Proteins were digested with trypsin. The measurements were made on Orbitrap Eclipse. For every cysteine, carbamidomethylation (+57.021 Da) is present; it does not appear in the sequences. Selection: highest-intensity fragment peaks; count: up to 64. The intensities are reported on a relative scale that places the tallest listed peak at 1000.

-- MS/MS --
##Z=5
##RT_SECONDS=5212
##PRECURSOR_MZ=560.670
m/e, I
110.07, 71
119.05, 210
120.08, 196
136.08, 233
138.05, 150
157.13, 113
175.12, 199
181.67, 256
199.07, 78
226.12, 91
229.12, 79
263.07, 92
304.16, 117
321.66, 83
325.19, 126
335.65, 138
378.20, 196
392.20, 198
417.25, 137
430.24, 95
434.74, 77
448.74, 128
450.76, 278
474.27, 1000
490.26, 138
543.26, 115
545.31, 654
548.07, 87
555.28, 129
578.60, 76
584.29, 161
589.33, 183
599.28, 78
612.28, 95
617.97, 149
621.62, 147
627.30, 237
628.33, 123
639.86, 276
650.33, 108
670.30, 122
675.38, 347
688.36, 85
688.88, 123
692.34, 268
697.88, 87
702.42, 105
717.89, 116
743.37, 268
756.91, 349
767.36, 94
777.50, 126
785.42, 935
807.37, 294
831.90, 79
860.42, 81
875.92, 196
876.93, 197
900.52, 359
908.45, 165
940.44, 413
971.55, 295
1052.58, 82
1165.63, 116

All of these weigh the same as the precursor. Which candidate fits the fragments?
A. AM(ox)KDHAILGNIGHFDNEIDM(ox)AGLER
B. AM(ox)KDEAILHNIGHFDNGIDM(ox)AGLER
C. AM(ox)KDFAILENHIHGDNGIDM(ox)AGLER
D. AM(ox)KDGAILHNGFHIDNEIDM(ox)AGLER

Choice A, AM(ox)KDHAILGNIGHFDNEIDM(ox)AGLER. b and y ions with a match: 15 for A, 9 for B, 9 for C and 11 for D.

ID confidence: near certain
Assigned peaks:
474.27  y4
545.31  y5
940.44  b17²⁺
807.37  y7
692.34  y6
743.37  y7-CH4SO
627.30  b17³⁺
175.12  y1
392.20  b7²⁺
120.08  immonium F
875.92  b16²⁺
584.29  b16³⁺
335.65  b6²⁺
417.25  y3
448.74  b8²⁺
670.30  b6
304.16  y2
110.07  immonium H